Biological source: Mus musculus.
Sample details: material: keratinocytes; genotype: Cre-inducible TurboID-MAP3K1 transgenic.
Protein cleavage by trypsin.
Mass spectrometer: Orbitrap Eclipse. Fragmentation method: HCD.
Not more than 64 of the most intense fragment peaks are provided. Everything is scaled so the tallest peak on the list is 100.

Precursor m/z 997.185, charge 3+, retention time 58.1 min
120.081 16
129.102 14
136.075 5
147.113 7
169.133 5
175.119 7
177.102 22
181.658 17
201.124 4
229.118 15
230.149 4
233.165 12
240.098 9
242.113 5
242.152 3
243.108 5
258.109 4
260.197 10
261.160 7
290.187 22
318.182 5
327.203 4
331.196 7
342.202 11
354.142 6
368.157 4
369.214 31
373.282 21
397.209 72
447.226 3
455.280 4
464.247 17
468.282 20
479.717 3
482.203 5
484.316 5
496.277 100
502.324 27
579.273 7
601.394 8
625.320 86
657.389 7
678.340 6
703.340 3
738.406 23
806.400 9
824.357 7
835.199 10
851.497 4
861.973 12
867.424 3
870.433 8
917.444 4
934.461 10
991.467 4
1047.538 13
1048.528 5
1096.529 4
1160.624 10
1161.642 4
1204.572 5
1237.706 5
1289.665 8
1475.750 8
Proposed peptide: (+57.02)-FLEQQNQVLQTKWELLQQVDTSTR, probability 0.50 or FLE(+57.02)QQNQVLQTKWELLQQVDTSTR, probability 0.20
Identified fragments (best match): 120.081 F immonium | 175.119 y1 | 177.102 a1 | 290.187 a2 | 318.182 b2 | 447.226 b3 | 464.247 y4 | 579.273 y5 | 678.340 y6 | 703.340 b5 | 806.400 y7 | 934.461 y8 | 1047.538 y9 | 1160.624 y10 | 1289.665 y11 | 1475.750 y12